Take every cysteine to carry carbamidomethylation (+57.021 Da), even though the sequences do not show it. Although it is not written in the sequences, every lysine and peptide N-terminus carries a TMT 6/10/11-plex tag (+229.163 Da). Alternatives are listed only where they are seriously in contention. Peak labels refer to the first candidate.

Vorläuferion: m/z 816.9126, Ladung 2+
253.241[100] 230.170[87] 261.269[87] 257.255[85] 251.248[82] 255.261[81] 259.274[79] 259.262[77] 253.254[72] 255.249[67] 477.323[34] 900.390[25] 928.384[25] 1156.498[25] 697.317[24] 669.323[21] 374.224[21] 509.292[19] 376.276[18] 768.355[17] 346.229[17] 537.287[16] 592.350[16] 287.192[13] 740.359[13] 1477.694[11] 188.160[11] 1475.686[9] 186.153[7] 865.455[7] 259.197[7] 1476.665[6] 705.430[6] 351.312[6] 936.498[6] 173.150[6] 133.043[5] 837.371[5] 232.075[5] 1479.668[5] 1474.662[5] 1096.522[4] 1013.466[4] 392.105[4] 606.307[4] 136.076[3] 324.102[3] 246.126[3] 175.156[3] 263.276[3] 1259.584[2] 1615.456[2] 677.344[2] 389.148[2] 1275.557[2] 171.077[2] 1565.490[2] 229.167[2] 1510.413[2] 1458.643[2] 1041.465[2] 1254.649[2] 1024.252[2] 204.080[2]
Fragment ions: y1 at 376.28 | y2 at 477.32 | y3 at 592.35 | y4 at 705.43 | y5 at 865.46 | y6 at 936.50 | y7 at 1096.52 | y8 at 1259.58 | b1 at 287.19 | b2 at 374.22 | b3 at 537.29 | b4 at 697.32 | b5 at 768.36 | b6 at 928.38 | b7 at 1041.47 | b8 at 1156.50 | a1 at 259.20 | a2 at 346.23 | a3 at 509.29 | a4 at 669.32 | a5 at 740.36 | a6 at 900.39 | CID internal at 389.15 | CAC internal at 392.11 | immonium C(cam) at 133.04 | immonium Y at 136.08 | whole tag at 230.17
Rank 1: GSYCACIDTK (secure)
Modified residues: only the fixed ones
Molecular formula: C63[13C]8H115N15[15N]2O22S2
Matched intensity: 34%
Backbone bonds with an ion: 9 of 9
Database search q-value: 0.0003
Source protein: C-type lectin domain-containing protein (MGAL_10B036601, A0A8B6CIV9)
Organism: Mytilus galloprovincialis
Precursor neutral mass: 1631.811 Da
Residues whose order the peaks leave open: none

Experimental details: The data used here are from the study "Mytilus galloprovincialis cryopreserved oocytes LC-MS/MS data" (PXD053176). This one is from Mytilus galloprovincialis. Sample details: material: oocytes; multiplexed conditions: seawater control, DMSO 1.5 M, ethylene glycol 1.5 M, each cryoprotectant with flash freezing or monitored slow freezing; fraction: 4. The peptides come from proteins digested with trypsin. The data come from LTQ Orbitrap Elite.